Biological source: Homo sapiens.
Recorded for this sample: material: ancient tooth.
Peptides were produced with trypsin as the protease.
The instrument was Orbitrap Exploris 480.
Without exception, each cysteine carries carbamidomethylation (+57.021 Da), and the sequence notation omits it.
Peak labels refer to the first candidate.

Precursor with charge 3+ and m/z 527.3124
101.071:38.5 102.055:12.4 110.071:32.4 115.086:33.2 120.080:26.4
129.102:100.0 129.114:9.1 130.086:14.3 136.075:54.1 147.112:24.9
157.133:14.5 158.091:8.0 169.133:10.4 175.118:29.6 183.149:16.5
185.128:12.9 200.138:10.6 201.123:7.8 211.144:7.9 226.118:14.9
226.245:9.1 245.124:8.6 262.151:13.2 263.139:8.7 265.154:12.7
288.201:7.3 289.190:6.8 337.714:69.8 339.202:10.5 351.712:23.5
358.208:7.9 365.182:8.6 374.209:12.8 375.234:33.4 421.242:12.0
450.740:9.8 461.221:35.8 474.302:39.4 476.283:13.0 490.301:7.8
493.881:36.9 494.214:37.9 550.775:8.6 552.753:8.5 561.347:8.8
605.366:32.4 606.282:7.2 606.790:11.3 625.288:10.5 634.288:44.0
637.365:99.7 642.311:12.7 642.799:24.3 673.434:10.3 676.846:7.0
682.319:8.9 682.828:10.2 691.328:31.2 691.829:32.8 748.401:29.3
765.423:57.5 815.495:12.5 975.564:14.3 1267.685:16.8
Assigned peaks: nothing assigned
Suggested sequence: no confident match
Neutral mass: 1578.915 Da